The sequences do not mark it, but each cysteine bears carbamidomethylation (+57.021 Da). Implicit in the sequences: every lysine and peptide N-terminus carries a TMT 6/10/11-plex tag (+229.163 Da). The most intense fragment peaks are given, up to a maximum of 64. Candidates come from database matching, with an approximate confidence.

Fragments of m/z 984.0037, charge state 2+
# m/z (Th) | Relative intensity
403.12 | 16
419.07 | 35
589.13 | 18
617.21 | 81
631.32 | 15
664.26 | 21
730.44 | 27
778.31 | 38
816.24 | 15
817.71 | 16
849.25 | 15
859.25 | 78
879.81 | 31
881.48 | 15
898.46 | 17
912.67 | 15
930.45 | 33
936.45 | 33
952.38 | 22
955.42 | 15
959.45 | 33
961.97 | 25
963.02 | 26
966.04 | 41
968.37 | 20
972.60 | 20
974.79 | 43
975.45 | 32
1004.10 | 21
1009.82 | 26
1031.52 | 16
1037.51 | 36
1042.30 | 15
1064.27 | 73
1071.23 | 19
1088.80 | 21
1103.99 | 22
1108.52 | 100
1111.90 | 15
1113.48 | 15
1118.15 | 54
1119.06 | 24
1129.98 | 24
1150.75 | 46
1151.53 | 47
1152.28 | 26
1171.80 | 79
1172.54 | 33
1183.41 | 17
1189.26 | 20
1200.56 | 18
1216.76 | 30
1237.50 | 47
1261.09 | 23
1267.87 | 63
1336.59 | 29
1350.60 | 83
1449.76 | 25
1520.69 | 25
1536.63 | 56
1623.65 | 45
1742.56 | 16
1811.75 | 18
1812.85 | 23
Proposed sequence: NSGELEATSAFLASGQR [0.99]
PTMs: only the fixed ones; Formula: C80[13C]4H136N23[15N]O30; Calculated mass: 1965.9959 Da; Mass error: -1.5 ppm; Matched intensity: 42%; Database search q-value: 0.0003; Taxon: Homo sapiens; Order not fixed by the main ion series: G3-E4, S14-R17
Peak annotations: a2 = 403.12 | a4 = 589.13 | b4 = 617.21 | y6 = 631.32 | b5 = 730.44 | y7 = 778.31 | y8 = 849.25 | b6 = 859.25 | b7 = 930.45 | y9 = 936.45 | prec-H2O 2+ = 974.79 | b8 = 1031.52 | y10 = 1037.51 | y11 = 1108.52 | y12 = 1237.50 | b11 = 1336.59 | y13 = 1350.60 | b12 = 1449.76 | b13 = 1520.69 | y15 = 1536.63 | y16 = 1623.65

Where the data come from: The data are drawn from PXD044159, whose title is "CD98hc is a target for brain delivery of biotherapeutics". Biological source: Homo sapiens. Protease: trypsin. These are CID spectra acquired on Orbitrap Fusion. MS2 resolution: low (0.5 m/z tolerance).